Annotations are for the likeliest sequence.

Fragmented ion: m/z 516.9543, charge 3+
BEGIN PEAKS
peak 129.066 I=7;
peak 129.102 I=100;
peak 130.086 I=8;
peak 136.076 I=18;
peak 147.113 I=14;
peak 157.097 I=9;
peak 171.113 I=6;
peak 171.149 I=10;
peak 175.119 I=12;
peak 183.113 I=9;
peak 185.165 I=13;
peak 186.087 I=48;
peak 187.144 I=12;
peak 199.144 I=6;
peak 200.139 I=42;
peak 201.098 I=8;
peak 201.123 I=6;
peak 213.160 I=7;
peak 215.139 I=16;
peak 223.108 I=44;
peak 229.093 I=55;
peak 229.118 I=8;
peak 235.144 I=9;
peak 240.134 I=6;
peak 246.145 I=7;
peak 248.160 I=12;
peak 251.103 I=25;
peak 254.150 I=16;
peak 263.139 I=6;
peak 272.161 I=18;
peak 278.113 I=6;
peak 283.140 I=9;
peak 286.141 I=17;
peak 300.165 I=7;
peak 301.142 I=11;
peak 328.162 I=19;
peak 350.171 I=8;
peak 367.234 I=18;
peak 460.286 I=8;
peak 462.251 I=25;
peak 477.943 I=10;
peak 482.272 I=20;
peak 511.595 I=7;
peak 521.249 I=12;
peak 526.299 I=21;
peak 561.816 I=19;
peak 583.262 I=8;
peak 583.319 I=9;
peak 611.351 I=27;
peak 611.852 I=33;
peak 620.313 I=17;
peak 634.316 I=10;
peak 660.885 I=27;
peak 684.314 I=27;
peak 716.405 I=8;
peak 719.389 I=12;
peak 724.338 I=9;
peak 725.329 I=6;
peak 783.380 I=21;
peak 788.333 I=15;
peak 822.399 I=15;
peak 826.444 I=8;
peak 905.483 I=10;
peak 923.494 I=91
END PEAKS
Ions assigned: y1 +K at 147.11, y2 +T at 248.16, y4 +PH at 482.27, y5 +T at 583.32, y8 +GSV at 826.44, y9 +P at 923.49, y9++ at 462.25, y10++ +K at 526.30, y11++ +A at 561.82, y12++ +V at 611.35, y13++ +V at 660.89, b2 +[+43.0058]-GQ at 229.09, b3 +V at 328.16, y1-H2O at 129.10, y1-NH3 at 130.09, y9-H2O at 905.48, y14-NH3++ at 716.41, a2 at 201.10, a3 at 300.17, y12++ isotope at 611.85
Interpretation: [+43.0058]-GQVVAKPGSVTPHTK
How sure: medium, 80%
Measured neutral mass: 1547.841 Da

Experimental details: The proteins underwent trypsin digestion. The mass spectrometer used was Orbitrap Fusion, with HCD as the fragmentation method.